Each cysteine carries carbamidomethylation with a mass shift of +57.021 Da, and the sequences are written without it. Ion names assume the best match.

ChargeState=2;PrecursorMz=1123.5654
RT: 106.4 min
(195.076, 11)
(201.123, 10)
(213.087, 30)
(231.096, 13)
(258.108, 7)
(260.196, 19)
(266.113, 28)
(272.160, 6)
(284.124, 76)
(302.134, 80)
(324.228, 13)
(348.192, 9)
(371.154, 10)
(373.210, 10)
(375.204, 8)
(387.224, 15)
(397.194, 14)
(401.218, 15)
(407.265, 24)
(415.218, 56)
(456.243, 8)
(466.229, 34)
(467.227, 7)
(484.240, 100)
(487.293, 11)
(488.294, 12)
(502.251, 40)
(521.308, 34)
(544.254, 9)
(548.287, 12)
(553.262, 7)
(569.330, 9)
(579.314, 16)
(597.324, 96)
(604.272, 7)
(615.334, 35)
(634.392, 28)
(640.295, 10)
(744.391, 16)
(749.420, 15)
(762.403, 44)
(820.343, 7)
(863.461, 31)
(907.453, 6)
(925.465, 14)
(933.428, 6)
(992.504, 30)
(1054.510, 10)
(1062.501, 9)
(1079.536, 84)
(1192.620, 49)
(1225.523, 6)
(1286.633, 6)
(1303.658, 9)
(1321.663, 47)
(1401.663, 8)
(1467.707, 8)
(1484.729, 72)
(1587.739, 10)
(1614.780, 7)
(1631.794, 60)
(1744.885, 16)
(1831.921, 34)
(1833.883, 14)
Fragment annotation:
y2+	260.196
y3+	407.265
y4+	521.308
y5+	634.392
y6+	749.420
y7+	863.461
y8+	992.504
y9+	1079.536
y10+	1192.620
y11+	1321.663
y12+	1484.729
y13+	1631.794
y14+	1744.885
y15+	1831.921
b2+	231.096
b3+	302.134
b4+	415.218
b5+	502.251
b6+	615.334
b7+	762.403
b8+	925.465
b9+	1054.510
y9-NH3+	1062.501
y11-H2O+	1303.658
y12-NH3+	1467.707
y13-NH3+	1614.780
b2-H2O+	213.087
b3-H2O+	284.124
b5-H2O+	484.240
b6-H2O+	597.324
b7-H2O+	744.391
b8-H2O+	907.453
a4+	387.224
internal IS	201.123
internal AIS	272.160
internal SLF	348.192
internal TAIS	373.210
internal LNF	375.204
internal LFYE	553.262
Candidate sequences:
- [+42.0106]-STAISLFYELSENDLNFIK (confidence 0.90)
Mods: acetylation on the N-terminus | Chemical formula: C103H156N22O34 | Monoisotopic mass: 2245.1154 Da | Precursor mass error: +0.4 ppm | Bond coverage: 16 of 18 | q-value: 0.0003 | Source protein: Elongation factor 2 (Eef2, P58252) | Residues: 72-90 | Taxon: Mus musculus | Residues whose order the peaks leave open: S1-T2, I18-K19

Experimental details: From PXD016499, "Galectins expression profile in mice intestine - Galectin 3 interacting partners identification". Sample: Mus musculus. Sample details: strain: C57BL/6; material: jejunum enterocytes. Digestion enzyme: trypsin. Fragmentation used: HCD.